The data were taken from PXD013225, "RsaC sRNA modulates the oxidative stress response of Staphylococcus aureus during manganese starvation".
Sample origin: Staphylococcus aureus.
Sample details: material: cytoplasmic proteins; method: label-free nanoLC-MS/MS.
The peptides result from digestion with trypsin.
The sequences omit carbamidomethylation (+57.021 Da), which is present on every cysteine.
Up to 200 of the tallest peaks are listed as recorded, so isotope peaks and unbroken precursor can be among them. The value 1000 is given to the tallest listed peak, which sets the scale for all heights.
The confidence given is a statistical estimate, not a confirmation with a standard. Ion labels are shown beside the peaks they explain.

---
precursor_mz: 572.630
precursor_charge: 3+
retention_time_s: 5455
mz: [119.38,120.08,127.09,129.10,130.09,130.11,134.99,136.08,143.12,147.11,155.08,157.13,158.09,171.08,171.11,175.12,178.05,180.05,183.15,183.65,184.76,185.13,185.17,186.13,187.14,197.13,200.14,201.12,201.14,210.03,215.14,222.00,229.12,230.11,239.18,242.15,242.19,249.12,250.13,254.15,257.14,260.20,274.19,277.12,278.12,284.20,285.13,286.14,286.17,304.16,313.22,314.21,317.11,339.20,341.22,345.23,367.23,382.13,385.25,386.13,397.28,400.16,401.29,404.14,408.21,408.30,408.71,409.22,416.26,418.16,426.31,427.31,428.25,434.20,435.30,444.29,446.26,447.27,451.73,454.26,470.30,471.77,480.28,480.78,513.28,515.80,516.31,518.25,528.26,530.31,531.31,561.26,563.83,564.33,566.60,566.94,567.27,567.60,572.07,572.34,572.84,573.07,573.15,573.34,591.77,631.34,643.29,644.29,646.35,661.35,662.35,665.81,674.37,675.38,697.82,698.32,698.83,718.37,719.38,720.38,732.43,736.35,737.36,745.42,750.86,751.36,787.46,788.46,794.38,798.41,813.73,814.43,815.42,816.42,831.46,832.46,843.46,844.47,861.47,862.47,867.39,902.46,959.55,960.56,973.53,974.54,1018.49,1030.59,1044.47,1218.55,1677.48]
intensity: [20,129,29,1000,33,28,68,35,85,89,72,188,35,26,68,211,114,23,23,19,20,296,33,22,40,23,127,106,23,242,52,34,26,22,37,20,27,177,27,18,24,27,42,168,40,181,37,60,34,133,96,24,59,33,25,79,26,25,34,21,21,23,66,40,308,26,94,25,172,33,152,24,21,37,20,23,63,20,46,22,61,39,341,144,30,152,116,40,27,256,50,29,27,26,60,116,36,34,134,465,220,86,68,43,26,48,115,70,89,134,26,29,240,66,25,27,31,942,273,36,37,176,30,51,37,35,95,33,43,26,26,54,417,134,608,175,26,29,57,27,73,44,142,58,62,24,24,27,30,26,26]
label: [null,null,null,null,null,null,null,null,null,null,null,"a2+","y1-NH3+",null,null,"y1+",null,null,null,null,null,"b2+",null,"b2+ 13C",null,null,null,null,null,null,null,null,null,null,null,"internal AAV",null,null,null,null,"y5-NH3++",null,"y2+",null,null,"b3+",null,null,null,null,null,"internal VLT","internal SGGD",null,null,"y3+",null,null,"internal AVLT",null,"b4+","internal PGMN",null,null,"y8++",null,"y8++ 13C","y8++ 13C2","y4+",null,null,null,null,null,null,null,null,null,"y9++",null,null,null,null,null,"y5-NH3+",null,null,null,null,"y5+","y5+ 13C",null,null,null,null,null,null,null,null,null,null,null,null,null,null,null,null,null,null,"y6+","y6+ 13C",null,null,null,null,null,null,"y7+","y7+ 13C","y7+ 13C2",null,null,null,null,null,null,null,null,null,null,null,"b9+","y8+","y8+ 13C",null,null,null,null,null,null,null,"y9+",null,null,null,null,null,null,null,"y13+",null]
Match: IAVLTSGGDSPGMNAAVR (98%)
PTMs: none; Formula: C71H122N22O25S; Theoretical neutral mass: 1714.8672 Da; Explained intensity: 32%; Backbone bonds with an ion: 13 of 17; Organism: Staphylococcus aureus
Probably co-isolated: LAKISDDIIR [z=2] - 313.22 [b3+], 401.29 [y3+], 426.31 [b4+], 516.31 [y4+], 631.34 [y5+], 831.46 [y7+], 959.55 [y8+], 1030.59 [y9+]